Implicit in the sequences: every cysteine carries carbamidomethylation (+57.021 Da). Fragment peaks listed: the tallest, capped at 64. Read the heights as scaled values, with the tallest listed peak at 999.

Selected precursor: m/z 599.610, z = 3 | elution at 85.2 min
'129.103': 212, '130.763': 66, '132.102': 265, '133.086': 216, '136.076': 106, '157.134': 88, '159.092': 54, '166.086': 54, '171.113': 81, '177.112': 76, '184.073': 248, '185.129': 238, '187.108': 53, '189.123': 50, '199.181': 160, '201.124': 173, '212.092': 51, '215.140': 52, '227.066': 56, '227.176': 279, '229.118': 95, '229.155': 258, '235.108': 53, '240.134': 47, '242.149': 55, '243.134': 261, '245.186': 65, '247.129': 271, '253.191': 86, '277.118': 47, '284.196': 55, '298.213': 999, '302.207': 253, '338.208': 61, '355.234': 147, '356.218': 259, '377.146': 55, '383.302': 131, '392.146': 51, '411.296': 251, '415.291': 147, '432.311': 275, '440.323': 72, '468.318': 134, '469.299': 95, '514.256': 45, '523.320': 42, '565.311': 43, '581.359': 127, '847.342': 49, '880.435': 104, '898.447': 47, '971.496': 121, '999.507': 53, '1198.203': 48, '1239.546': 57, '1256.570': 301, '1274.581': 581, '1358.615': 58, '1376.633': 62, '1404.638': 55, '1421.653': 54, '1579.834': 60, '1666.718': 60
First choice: EKAVHADFFNDFEDL, 90%
Chemical formula: C82H113N19O27 | Monoisotopic mass: 1795.8053 Da | Intensity explained: 22% | From protein: COP9 signalosome complex subunit 9 (COPS9, Q8WXC6) | Protein positions: 36-50 | Species: Homo sapiens | Observed mass: 1795.808 Da | Stretches of unproven order: E1-H5, A6-F8, F9-D11
Fragment ions:
'129.103': 212 <?>, '130.763': 66 <?>, '132.102': 265 <y1>, '133.086': 216 <?>, '136.076': 106 <?>, '157.134': 88 <?>, '159.092': 54 <?>, '166.086': 54 <?>, '171.113': 81 <?>, '177.112': 76 <?>, '184.073': 248 <?>, '185.129': 238 <?>, '187.108': 53 <?>, '189.123': 50 <?>, '199.181': 160 <?>, '201.124': 173 <?>, '212.092': 51 <?>, '215.140': 52 <?>, '227.066': 56 <?>, '227.176': 279 <?>, '229.118': 95 <y2-H2O>, '229.155': 258 <?>, '235.108': 53 <?>, '240.134': 47 <b2-H2O>, '242.149': 55 <?>, '243.134': 261 <?>, '245.186': 65 <?>, '247.129': 271 <y2>, '253.191': 86 <?>, '277.118': 47 <?>, '284.196': 55 <?>, '298.213': 999 <?>, '302.207': 253 <?>, '338.208': 61 <?>, '355.234': 147 <?>, '356.218': 259 <?>, '377.146': 55 <int FND>, '383.302': 131 <?>, '392.146': 51 <int DFE>, '411.296': 251 <?>, '415.291': 147 <?>, '432.311': 275 <?>, '440.323': 72 <?>, '468.318': 134 <?>, '469.299': 95 <?>, '514.256': 45 <b9-H2O^2>, '523.320': 42 <?>, '565.311': 43 <b5>, '581.359': 127 <?>, '847.342': 49 <?>, '880.435': 104 <b8-H2O>, '898.447': 47 <b8>, '971.496': 121 <?>, '999.507': 53 <?>, '1198.203': 48 <?>, '1239.546': 57 <?>, '1256.570': 301 <b11-H2O>, '1274.581': 581 <b11>, '1358.615': 58 <?>, '1376.633': 62 <?>, '1404.638': 55 <?>, '1421.653': 54 <b12>, '1579.834': 60 <?>, '1666.718': 60 <?>

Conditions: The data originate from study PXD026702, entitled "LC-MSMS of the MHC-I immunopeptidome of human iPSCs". The sample was sourced from Homo sapiens. Sample conditions: strain: Fibro-iPSC; material: cells; treatment: untreated; extract: MHC class I immunoprecipitation (W6/32). Take into account that no protease digestion was applied to these peptides. Acquired on Q Exactive HF.